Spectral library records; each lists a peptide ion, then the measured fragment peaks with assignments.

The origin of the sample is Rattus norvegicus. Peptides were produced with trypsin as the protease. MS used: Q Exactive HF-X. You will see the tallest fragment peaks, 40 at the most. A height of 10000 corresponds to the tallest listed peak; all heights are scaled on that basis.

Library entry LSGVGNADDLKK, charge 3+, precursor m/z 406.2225
1) 201.120 2700 b2
2) 213.440 6316
3) 223.160 1388
4) 225.120 4853
5) 236.150 2612
6) 240.140 1812
7) 242.190 1680
8) 249.120 2362
9) 257.160 2895
10) 258.140 6043 b3
11) 275.170 3895
12) 275.210 2445 y2
13) 283.140 1375
14) 291.170 1223
15) 325.190 2581
16) 339.210 1365
17) 347.090 2974
18) 374.240 2673
19) 375.250 1359
20) 388.290 2586 y3
21) 430.730 2309 y8^2
22) 435.170 2364
23) 471.290 8140
24) 472.300 2939
25) 503.320 1942 y4
26) 535.320 1563
27) 552.290 1535 y11^2
28) 584.530 1413
29) 586.340 1542
30) 618.350 3776 y5
31) 689.390 3427 y6
32) 843.420 1435 y8-NH3
33) 860.450 10000 y8
Confidence: 99%

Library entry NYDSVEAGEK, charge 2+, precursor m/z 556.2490
1) 203.060 393
2) 205.100 407
3) 214.640 941
4) 216.060 476
5) 228.060 407
6) 233.090 3511
7) 240.130 488
8) 250.120 10000 a2
9) 251.100 433
10) 251.120 882
11) 251.150 930
12) 258.140 623 y2-H2O
13) 261.090 1794 b2-NH3
14) 276.150 741 y2
15) 278.110 1685 b2
16) 279.100 639
17) 284.120 594
18) 289.080 410
19) 294.150 391
20) 333.180 3337 y3
21) 359.090 520
22) 376.110 511 b3-NH3
23) 393.140 604 b3
24) 404.210 5021 y4
25) 431.180 700
26) 475.180 482
27) 504.210 447
28) 515.250 1389 y5-H2O
29) 533.260 3698 y5
30) 534.250 798
31) 539.220 792
32) 632.320 1182 y6
33) 701.340 387 y7-H2O
34) 719.360 4197 y7
35) 816.370 772 y8-H2O
36) 834.220 450
37) 834.380 7625 y8
38) 862.400 406
39) 1007.440 1635
40) 1008.420 710
Confidence: 99%

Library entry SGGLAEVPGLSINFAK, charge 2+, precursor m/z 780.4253
1) 201.090 997
2) 202.080 2129 b3
3) 228.130 540
4) 268.170 480
5) 269.150 439
6) 287.170 2091 a4
7) 297.150 816 b4-H2O
8) 300.150 510
9) 315.170 1879 b4
10) 337.190 964
11) 341.180 454
12) 355.200 715 int PGLS
13) 358.210 925 a5
14) 368.190 886 b5-H2O
15) 369.220 588
16) 386.200 1256 b5
17) 426.200 676
18) 440.240 620
19) 450.270 519
20) 462.230 493 y4-NH3
21) 470.220 533
22) 479.260 1958 y4
23) 487.250 947 a6
24) 497.230 1379 b6-H2O
25) 515.240 1533 b6
26) 565.300 507
27) 569.290 552
28) 582.330 670 int PGLSIN
29) 586.320 482 a7
30) 592.350 640 y5
31) 614.320 480 b7
32) 679.380 1008 y6
33) 729.390 776
34) 800.440 504
35) 849.490 592 y8
36) 929.510 814 y9-NH3
37) 946.540 10000 y9
38) 1045.600 1362 y10
39) 1174.650 794 y11
40) 1245.680 823 y12
Confidence: 99%

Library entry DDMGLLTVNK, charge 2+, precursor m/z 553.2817
1) 201.120 1750
2) 203.070 4506 a2
3) 209.130 1104
4) 212.100 2628
5) 213.570 2568
6) 214.120 1221 int VN
7) 215.140 1395 int LT
8) 219.080 1109
9) 225.100 1734
10) 226.120 2427
11) 231.060 6815 b2
12) 244.130 2469 y2-NH3
13) 246.180 1960
14) 261.160 9595 y2
15) 267.110 1411
16) 284.200 1407
17) 296.200 1243
18) 299.120 1318
19) 310.210 1018
20) 325.190 1108
21) 332.090 1461
22) 343.230 5905
23) 344.190 1443
24) 360.220 3792 y3
25) 367.230 2307
26) 385.240 1618 int GLLT
27) 401.110 1132 b4-H2O
28) 415.710 2891
29) 419.120 4851 b4
30) 456.320 2396
31) 459.270 1716
32) 461.270 6780 y4
33) 466.300 1392
34) 564.310 1150
35) 574.360 6774 y5
36) 687.430 1908 y6
37) 693.350 2710
38) 744.460 10000 y7
39) 830.410 1576
40) 875.500 1426 y8
Confidence: 99%

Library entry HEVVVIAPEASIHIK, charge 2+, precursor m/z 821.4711
1) 213.590 859
2) 221.100 823
3) 223.160 739
4) 239.110 2903 a2
5) 249.100 2087 b2-H2O
6) 251.150 2012 int IH
7) 260.200 533 y2
8) 267.110 10000 b2
9) 268.110 1048
10) 298.140 959 int APE
11) 338.180 542 a3
12) 348.170 4942 b3-H2O
13) 366.180 6422 b3
14) 397.250 3626 y3
15) 398.260 582
16) 437.250 848 a4
17) 465.250 5313 b4
18) 536.320 943 a5
19) 564.310 3514 b5
20) 597.370 545 y5
21) 635.320 1190
22) 649.390 682
23) 668.410 844 y6
24) 677.400 1815 b6
25) 678.380 726
26) 691.880 501 b13^2
27) 706.350 669
28) 748.430 2245 b7
29) 819.440 1232
30) 894.500 3983 y8
31) 918.510 597
32) 932.530 506
33) 965.540 3155 y9
34) 1078.620 2803 y10
35) 1177.700 1993 y11
36) 1179.710 508
37) 1276.760 1835 y12
38) 1375.820 1835 y13
39) 1376.850 1515
40) 1505.890 492
Confidence: 99%

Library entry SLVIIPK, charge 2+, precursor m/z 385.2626
1) 201.120 2202 b2
2) 202.130 134
3) 209.130 177
4) 211.140 190
5) 213.160 1890 int LV
6) 214.160 124
7) 226.150 1338
8) 227.180 114
9) 244.170 10000 y2
10) 245.170 553
11) 300.190 336 b3
12) 326.240 258 int LVI
13) 339.240 128 y3-H2O
14) 357.250 1420 y3
15) 470.330 774 y4
16) 471.340 133
17) 518.430 217
18) 569.400 1466 y5
19) 584.510 108
20) 631.550 368
Confidence: 95%